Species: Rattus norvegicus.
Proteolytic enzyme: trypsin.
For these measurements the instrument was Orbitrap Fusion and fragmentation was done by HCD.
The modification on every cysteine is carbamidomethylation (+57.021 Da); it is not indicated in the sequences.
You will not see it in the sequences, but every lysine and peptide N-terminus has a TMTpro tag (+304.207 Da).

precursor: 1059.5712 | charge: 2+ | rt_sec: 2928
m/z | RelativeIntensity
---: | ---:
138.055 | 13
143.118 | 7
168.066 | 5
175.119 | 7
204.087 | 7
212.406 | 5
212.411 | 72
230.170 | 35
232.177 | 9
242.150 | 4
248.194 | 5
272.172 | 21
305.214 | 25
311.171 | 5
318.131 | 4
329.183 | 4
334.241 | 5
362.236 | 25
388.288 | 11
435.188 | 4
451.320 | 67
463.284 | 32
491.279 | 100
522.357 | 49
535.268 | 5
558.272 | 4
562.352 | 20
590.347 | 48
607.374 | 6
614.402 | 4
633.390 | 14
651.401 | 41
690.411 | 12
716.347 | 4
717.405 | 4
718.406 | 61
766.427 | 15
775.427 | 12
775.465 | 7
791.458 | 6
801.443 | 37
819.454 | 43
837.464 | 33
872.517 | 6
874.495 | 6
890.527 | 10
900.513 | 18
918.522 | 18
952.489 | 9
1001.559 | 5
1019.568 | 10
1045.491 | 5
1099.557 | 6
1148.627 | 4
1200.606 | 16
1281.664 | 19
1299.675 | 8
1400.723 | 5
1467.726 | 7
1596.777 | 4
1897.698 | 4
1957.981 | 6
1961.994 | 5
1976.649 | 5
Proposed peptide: GEVQTVTFDADEAK [probable]
Mods: only the fixed ones; Elemental formula: C80[13C]14H150N18[15N]4O32; Monoisotopic mass: 2117.1138 Da; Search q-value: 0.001; Protein: Collagen type XII alpha 1 chain (Col12a1, A0A0G2KAJ7); Location: 2629-2642; Species: Rattus norvegicus; Observed mass: 2117.128 Da
Marked peaks: 491.279 b(2), 451.320 y(1), 718.406 b(4), 522.357 y(2), 590.347 b(3), 819.454 b(5), 651.401 y(3), 801.443 b(5)-18, 837.464 y(5), 463.284 a(2), 305.214 whole tag, 362.236 b(1), 562.352 a(3), 1281.664 b(9), 900.513 b(6)-18, 918.522 b(6), 1200.606 y(8), 766.427 y(4), 633.390 y(3)-18, 690.411 a(4), 1019.568 b(7), 890.527 a(6), 952.489 y(6), 1299.675 y(9), 1467.726 b(11), 791.458 a(5), 1099.557 y(7), 334.241 a(1), 311.171 internal VQT-18, 1400.723 y(10), 1001.559 b(7)-18, 1148.627 b(8)-18, 1596.777 b(12), 329.183 internal VQT, 435.188 internal TFDA